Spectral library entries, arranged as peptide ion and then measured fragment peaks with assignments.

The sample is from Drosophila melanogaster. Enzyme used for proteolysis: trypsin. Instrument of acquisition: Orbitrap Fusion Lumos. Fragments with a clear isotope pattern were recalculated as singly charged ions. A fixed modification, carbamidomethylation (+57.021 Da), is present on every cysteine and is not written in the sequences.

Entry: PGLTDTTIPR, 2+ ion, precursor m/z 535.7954
102.663[0.01]
107.764[0.01]
109.763[0.01]
114.987[0.01]
119.807[0.01]
127.086[0.05] <a2>
140.080[0.01]
143.117[0.02]
149.045[0.16]
153.320[0.02]
155.081[0.40] <b2>
167.055[0.11]
173.829[0.02]
175.118[0.03] <y1>
208.916[0.02]
210.025[0.02]
221.085[0.05]
223.063[0.07]
239.095[0.08]
240.173[0.02] <a3>
245.139[0.02]
255.145[0.06] <y2-17>
268.165[0.17] <b3>
272.171[0.12] <y2>
281.051[0.27]
299.062[1.00]
309.840[0.02]
344.976[0.06]
351.203[0.05] <b4-18>
359.029[0.11]
369.217[0.04] <b4>
385.255[0.03] <y3>
415.037[0.45]
466.220[0.02]
484.241[0.06] <b5>
486.304[0.08] <y4>
503.109[0.15]
504.780[0.02]
587.354[0.28] <y5>
702.381[0.29] <y6>
759.411[0.03]
785.413[0.03] <y7-18>
803.428[0.62] <y7>
916.510[0.22] <y8>
955.520[0.03] <y9-18>
973.532[0.58] <y9>
1052.573[0.12]
1070.587[0.45] <precursor>
Certainty: confident